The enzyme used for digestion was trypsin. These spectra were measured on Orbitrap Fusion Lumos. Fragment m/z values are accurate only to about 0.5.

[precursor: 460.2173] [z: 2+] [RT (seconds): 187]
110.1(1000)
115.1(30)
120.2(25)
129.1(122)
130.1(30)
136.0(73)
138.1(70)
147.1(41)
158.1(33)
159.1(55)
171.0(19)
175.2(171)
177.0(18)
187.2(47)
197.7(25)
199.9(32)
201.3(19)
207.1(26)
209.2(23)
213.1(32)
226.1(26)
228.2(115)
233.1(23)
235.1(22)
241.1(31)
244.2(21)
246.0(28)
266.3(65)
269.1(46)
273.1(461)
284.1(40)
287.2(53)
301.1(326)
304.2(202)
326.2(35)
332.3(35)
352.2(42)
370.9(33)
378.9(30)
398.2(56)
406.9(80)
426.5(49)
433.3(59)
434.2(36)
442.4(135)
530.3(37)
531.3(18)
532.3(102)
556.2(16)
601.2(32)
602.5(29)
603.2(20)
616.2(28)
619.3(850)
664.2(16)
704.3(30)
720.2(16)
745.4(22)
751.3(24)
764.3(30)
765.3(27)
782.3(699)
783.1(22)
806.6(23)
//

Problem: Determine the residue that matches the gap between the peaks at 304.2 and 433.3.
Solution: The two peaks differ by 129.1; this matches glutamate (E), residue mass 129.0.

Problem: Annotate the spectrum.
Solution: 175.2 y1 | 304.2 y2 | 433.3 y3 | 532.3 y4 | 619.3 y5 | 782.3 y6 | 301.1 b2 | 616.2 b5 | 745.4 b6 | 158.1 y1-NH3 | 287.2 y2-NH3 | 764.3 y6-H2O | 273.1 a2 | 136.0 Imm-Y

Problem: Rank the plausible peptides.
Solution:
  HYSVEER: 99%

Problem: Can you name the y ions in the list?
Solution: y1, y2, y3, y4, y5 and y6.